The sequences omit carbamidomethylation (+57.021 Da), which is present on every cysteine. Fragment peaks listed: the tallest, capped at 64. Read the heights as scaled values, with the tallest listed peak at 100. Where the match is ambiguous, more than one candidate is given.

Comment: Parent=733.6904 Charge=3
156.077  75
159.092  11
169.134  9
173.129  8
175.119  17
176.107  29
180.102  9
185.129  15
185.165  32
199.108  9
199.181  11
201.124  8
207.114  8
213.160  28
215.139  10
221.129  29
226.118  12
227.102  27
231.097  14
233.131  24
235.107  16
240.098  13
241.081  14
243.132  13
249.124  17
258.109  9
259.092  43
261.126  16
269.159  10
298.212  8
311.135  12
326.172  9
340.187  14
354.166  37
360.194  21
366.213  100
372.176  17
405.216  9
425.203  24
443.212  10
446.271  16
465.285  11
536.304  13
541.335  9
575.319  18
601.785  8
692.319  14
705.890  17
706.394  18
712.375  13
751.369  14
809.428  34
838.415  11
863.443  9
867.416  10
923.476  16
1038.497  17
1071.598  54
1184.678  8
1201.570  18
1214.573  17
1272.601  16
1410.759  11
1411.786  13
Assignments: b2 at 259.092 | b3-H2O at 354.166 | y7 at 809.428 | b4-H2O at 425.203 | y5 at 575.319 | y10 at 1201.570 | y1 at 175.119 | y9 at 1038.497 | b3 at 372.176 | y4 at 446.271 | y11 at 1272.601 | y8 at 923.476 | a2 at 231.097 | b2-H2O at 241.081 | y12-H2O^2 at 692.319 | y6 at 712.375 | b4 at 443.212 | y7^2 at 405.216 | internal LAL at 298.212
Peptide matches:
1. EELALIEQ[Deamidated]AYDNPHEALSR (85%)
2. EELALIEQAYDNPHEALSR with an M+1 precursor (5%)
Mods: deamidation on Q8 | Chemical formula: C95H147N25O35 | Explained intensity: 30% | Bond coverage: 12 of 18 | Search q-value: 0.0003 | From protein: Pre-mRNA-splicing factor 8 homolog (prp-8, P34369) | Species: Caenorhabditis elegans

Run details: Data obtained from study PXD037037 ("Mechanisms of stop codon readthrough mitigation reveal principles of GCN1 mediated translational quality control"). Species listed for the study: Caenorhabditis elegans and Homo sapiens. The proteins were cleaved with trypsin. Run on Q Exactive HF, fragmented with HCD.